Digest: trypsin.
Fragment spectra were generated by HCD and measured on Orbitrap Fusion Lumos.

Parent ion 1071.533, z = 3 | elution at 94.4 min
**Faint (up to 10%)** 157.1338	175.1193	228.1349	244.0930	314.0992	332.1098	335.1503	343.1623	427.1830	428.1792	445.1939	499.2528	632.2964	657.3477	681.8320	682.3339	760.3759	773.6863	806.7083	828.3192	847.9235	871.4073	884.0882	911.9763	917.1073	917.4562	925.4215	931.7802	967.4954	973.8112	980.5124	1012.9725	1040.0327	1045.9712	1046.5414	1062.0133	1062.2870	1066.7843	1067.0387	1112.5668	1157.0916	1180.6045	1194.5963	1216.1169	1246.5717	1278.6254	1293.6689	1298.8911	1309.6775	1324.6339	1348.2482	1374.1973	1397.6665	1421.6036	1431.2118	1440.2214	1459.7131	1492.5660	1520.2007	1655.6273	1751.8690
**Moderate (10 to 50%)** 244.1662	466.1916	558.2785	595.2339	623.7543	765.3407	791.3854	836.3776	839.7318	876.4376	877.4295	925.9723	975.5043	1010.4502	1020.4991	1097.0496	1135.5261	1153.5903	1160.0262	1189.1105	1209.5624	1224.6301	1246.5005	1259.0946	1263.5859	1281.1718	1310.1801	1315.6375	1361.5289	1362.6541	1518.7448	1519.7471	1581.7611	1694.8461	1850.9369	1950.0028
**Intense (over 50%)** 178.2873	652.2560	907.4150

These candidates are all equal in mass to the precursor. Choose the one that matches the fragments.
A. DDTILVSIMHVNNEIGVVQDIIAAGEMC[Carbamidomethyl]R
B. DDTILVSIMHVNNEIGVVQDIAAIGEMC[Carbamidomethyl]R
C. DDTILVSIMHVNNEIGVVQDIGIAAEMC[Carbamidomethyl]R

DDTILVSIMHVNNEIGVVQDIAAIGEMC[Carbamidomethyl]R, labeled B. Totals of matched b and y ions: 35 for A, 38 for B and 33 for C.

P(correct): 0.99
Peak identities: 175.1193: y1+, 335.1503: y2+, 466.1916: y3+, 595.2339: y4+, 652.2560: y5+, 765.3407: y6+, 836.3776: y7+, 907.4150: y8+, 1020.4991: y9+, 1135.5261: y10+, 1263.5859: y11+, 632.2964: y11++, 1362.6541: y12+, 681.8320: y12++, 1518.7448: y14+, 1278.6254: y23++, 332.1098: b3+, 445.1939: b4+, 558.2785: b5+, 657.3477: b6+, 1224.6301: b11+, 1581.7611: b14+, 791.3854: b14++, 1694.8461: b15+, 847.9235: b15++, 1751.8690: b16+, 876.4376: b16++, 1850.9369: b17+, 925.9723: b17++, 1950.0028: b18+, 975.5043: b18++, 1097.0496: b20++, 1153.5903: b21++, 1189.1105: b22++, 1281.1718: b24++, 1309.6775: b25++, 1374.1973: b26++, 1519.7471: b28++, 314.0992: b3-H2O+, 427.1830: b4-H2O+, 917.4562: b17-NH3++, 1180.6045: b22-NH3++, 1216.1169: b23-NH3++, 1431.2118: b27-NH3++, 228.1349: internal-VQ, 244.0930: internal-NE, 343.1623: internal-VQD, 682.3339: y12++ 13C, 1310.1801: b25++ 13C